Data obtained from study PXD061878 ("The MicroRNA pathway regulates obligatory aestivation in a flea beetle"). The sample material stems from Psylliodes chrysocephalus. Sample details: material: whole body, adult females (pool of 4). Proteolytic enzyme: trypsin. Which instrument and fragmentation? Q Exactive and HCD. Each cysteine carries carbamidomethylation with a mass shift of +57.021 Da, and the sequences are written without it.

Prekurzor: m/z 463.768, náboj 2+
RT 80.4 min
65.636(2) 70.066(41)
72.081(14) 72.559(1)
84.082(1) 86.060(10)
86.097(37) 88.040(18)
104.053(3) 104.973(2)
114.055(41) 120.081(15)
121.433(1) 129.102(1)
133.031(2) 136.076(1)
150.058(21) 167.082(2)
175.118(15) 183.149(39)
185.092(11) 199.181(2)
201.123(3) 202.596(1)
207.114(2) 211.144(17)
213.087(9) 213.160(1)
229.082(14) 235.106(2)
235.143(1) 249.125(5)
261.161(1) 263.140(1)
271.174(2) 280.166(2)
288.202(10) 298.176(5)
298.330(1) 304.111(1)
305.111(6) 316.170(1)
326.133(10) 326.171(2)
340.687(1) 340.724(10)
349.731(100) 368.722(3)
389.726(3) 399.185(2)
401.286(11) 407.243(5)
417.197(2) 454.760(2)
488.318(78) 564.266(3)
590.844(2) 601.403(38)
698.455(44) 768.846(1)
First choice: [Acetyl]-ADPLSLLR
Certainty: 99%
Calculated mass: 925.5233 Da
Matched intensity: 84%
From protein: Parafibromin (PSYICH_LOCUS9821, A0A9P0CZU3)
Taxon: Psylliodes chrysocephalus
Neutral mass: 925.521 Da
Residues the ladder does not order: none
Peak annotations: 175.118: y1 | 288.202: y2 | 401.286: y3 | 488.318: y4 | 601.403: y5 | 698.455: y6 | 349.731: y6^2+ | 407.243: y7^2+ | 114.055: b1 | 229.082: b2 | 326.133: b3 | 271.174: y2-NH3 | 340.724: y6-H2O^2+ | 86.060: a1 | 454.760: parent-H2O^2+ | 183.149: int. PL-CO | 185.092: int. DP-CO | 201.123: int. LS | 211.144: int. PL | 213.087: int. DP | 280.166: int. PLS-H2O | 298.176: int. PLS | 326.171: int. DPL | 70.066: P immonium | 86.097: L/I immonium | 88.040: D immonium